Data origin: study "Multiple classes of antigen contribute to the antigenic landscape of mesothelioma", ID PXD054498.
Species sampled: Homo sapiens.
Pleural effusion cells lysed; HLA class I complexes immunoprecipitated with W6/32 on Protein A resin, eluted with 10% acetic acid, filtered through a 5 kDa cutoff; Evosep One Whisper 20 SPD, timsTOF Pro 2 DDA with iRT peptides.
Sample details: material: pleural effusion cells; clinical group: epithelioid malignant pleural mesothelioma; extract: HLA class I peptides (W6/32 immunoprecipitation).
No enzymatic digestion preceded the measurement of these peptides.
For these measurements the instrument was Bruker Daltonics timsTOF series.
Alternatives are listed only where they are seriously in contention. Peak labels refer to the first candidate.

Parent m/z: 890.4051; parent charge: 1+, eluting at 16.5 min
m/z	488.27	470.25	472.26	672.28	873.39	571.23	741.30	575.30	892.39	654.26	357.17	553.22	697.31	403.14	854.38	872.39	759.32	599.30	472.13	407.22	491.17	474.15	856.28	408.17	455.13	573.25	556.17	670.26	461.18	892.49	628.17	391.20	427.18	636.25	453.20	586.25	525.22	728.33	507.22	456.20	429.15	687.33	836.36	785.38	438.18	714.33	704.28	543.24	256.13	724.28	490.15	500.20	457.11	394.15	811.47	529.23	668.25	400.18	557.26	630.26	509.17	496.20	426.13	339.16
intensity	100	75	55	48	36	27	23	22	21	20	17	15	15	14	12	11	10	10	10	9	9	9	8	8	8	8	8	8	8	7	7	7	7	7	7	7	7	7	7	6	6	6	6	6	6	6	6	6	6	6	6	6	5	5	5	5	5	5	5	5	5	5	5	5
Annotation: 391.20 (y4) | 488.27 (y5 +P) | 575.30 (y6 +S) | 403.14 (b4) | 500.20 (b5 +P) | 571.23 (b6 +A) | 672.28 (b7 +T) | 759.32 (b8 +S) | 470.25 (y5-H2O) | 553.22 (b6-H2O) | 654.26 (b7-H2O) | 741.30 (b8-H2O) | 543.24 (a6) | 872.39 (precursor-H2O) | 873.39 (precursor-NH3) | 256.13 (internal SPA) | 357.17 (internal SPAT)
Proposed sequence: GEESPATSL
Match confidence: confident
Chemical formula: C36H59N9O17
Calculated monoisotopic mass: 889.4029 Da
Share of listed intensity explained: 53%
Backbone bonds with an ion: 6 of 8
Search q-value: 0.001
Organism: Homo sapiens
Neutral mass: 889.398 Da